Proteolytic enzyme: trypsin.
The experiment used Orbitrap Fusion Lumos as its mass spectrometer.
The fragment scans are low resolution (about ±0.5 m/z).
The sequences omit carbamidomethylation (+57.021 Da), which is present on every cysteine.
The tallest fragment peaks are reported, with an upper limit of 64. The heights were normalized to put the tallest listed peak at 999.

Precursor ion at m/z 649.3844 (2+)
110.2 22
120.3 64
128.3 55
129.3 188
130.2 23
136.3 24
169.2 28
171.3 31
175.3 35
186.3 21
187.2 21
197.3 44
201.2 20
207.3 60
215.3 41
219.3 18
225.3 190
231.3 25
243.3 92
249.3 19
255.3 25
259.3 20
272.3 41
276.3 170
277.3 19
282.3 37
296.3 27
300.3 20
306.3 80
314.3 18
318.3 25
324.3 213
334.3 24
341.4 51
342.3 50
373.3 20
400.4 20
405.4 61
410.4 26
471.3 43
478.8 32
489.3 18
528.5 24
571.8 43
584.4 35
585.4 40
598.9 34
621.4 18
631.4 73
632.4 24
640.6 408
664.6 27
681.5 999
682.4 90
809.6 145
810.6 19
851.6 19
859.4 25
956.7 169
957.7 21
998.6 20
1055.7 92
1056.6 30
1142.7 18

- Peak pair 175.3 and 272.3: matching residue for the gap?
  A residue mass of 97.1, that of proline (P), matches the observed gap of 97.0.

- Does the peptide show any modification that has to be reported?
  Yes, list acetylation on the N-terminus.

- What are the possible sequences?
  (+42.01)-LSVFKPIAQPR
Match confidence: good

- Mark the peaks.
  imm(F) = 120.3; a1 = 128.3; y1 = 175.3; a2 = 215.3; b2-H2O = 225.3; b2 = 243.3; y2-NH3 = 255.3; y2 = 272.3; a3 = 314.3; b3-H2O = 324.3; y6^2+ = 341.4; b3 = 342.3; b4 = 489.3; y9^2+ = 528.5; y5 = 584.4; prec-H2O^2+ = 640.6; y6-NH3 = 664.6; y6 = 681.5; y6 isotope = 682.4; y7 = 809.6; y8 = 956.7; y8 isotope = 957.7; a9 = 998.6; y9 = 1055.7; y9 isotope = 1056.6